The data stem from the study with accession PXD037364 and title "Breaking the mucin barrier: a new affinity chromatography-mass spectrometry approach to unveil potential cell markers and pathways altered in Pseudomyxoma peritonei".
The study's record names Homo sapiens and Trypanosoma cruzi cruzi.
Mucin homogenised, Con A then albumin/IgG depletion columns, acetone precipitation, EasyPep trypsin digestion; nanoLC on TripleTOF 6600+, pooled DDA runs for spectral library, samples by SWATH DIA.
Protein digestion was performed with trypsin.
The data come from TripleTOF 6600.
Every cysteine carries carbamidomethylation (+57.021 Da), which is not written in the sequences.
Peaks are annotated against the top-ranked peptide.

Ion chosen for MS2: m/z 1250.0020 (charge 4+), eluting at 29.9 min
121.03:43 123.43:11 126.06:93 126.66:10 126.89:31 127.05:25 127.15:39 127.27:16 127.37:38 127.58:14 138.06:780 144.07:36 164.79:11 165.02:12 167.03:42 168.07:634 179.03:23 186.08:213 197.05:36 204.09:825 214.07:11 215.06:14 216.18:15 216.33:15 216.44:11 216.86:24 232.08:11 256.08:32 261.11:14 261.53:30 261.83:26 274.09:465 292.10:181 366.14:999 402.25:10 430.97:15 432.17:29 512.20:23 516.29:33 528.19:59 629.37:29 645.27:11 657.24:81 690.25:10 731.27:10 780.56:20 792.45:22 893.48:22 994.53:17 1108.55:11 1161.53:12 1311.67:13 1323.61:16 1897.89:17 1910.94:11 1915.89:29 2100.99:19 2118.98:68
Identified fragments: 402.25 is y3, 516.29 is y4, 629.37 is y5, 792.45 is y6, 893.48 is y7, 994.53 is y8, 645.27 is b5, 138.06 is oxonium HexNAc fragment, 144.07 is oxonium HexNAc fragment, 168.07 is oxonium HexNAc-2H2O, 186.08 is oxonium HexNAc-H2O, 204.09 is oxonium HexNAc, 274.09 is oxonium NeuAc-H2O, 292.10 is oxonium NeuAc, 366.14 is oxonium HexHexNAc, 512.20 is oxonium HexHexNAcFuc, 528.19 is oxonium Hex2HexNAc, 657.24 is oxonium HexHexNAcNeuAc, 1161.53 is Y2++, 1323.61 is Y4++, 1915.89 is Y0, 2118.98 is Y1
Candidate: QDQCIYN[+3081.0947]TTYLNVQR
Confidence: 0.90
PTMs: an N-glycan of composition HexNAc6Hex7Fuc1NeuAc2 on N7; Calculated mass: 4995.9842 Da; Explained intensity: 85%; Taxon: Homo sapiens; Precursor neutral mass: 4995.979 Da